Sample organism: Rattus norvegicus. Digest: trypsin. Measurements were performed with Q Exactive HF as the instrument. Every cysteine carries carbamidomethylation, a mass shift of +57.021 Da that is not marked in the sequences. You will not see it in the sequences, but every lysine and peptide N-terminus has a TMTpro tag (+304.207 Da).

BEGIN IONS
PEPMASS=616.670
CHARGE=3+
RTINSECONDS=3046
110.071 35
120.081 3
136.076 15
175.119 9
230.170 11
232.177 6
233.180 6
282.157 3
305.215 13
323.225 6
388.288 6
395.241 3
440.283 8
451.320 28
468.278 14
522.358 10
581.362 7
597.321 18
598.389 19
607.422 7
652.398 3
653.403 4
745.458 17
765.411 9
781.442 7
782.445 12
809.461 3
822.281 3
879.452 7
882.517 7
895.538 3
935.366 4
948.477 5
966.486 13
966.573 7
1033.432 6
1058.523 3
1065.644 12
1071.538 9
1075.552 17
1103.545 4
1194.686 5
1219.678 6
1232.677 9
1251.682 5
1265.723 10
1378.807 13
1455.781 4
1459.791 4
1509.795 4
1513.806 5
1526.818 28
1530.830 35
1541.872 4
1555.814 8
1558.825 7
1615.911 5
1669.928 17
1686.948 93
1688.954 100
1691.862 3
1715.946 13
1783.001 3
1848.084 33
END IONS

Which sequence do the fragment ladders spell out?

Charge 3+ and m/z 616.670 put the neutral mass of the precursor at 1846.988 Da.

y series (read from the C-terminus; start 19.018, water plus a proton):
y1 451.320: +432.302 = K(+304.21)
y2 598.389: +147.069 = F
y3 745.458: +147.069 = F
y4 882.517: +137.059 = H
y(n) 1251.682: +369.165 = an unassigned stretch
From the final y ion to the whole peptide (MH+): 596.31 = tentatively E + Y, after taking off the terminal +304.21, order unknown

The b ions, taken from the N-terminus, build up from a proton (1.007):
b1 468.278: +467.271 = Y with the terminal +304.21
b2 597.321: +129.043 = E
b4 765.411: +168.090 = tentatively A + P, order unknown
b5 879.452: +114.041 = N
b6 966.486: +87.034 = S
b7 1103.545: +137.059 = H
Remaining mass between the last b ion and MH+ - H2O: 726.44 = an unassigned stretch

Sequence with mass gaps: YE{168.090}NSHFFK.

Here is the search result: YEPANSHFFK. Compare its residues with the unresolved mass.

168.090 = PA (calculated 168.090)
Its calculated mass is 1846.986 Da, and the precursor gives 1846.988.

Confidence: confident
Interpreted peaks: {"110.071": "imm. H", "451.320": "y1", "598.389": "y2", "597.321": "b2", "1075.552": "a7", "745.458": "y3", "136.076": "imm. Y", "468.278": "b1", "305.215": "whole tag", "966.486": "b6", "765.411": "b4", "440.283": "a1", "581.362": "y2-NH3", "879.452": "b5", "882.517": "y4", "1251.682": "y8", "948.477": "b6-H2O", "1103.545": "b7", "120.081": "imm. F"}